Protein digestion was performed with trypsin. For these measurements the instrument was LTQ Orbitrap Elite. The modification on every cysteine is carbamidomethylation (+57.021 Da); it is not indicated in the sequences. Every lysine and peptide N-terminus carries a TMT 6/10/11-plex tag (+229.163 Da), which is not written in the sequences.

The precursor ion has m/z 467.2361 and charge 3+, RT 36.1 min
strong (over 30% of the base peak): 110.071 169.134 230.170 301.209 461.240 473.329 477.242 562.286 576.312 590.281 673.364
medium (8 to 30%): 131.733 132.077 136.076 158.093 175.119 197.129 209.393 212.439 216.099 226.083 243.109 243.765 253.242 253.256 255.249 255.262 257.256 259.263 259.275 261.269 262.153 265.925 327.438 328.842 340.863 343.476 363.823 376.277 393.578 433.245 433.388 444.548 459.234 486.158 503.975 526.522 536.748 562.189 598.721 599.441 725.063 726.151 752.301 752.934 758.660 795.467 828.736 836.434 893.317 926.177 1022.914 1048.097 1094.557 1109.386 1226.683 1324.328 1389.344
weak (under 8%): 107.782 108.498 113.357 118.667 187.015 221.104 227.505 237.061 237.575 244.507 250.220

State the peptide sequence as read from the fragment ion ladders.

The precursor at m/z 467.2361, charge 3+, has a neutral mass of 1398.686 Da.

Reading from the C-terminal end, the y series starts at water plus a proton (19.018):
y1 175.119: +156.101 = R
y2 262.153: +87.034 = S
y? 477.242: +215.089 = tentatively N + T, or Q + S, order unknown
y? 576.312: +99.070 = V
y? 673.364: +97.052 = P
From the final y ion to the full peptide (MH+): 726.33 = an unresolved gap

b ladder, starting at 1.007 for a proton, read from the N-terminus:
b1 301.209: +300.202 = A with the terminal +229.16
b2 461.240: +160.031 = C(+57.02)
b3 590.281: +129.041 = E

Between the cleavages of b 590.281 and y 673.364, by the precursor mass: 137.06 = H

Partial sequence: ACEHPV[215.089 Da]SR.

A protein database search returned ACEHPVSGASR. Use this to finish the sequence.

215.089 = SGA (calculated 215.091)
Total: 1398.688 Da calculated, 1398.686 Da from the precursor.

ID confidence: 99%
Peaks accounted for: 110.071 = immonium H; 158.093 = y_1-NH3; 175.119 = y_1; 216.099 = int(SGA); 230.170 = whole tag; 262.153 = y_2; 301.209 = b_1; 433.245 = a_2; 459.234 = y_5-H2O; 461.240 = b_2; 477.242 = y_5; 562.286 = a_3; 576.312 = y_6; 590.281 = b_3; 673.364 = y_7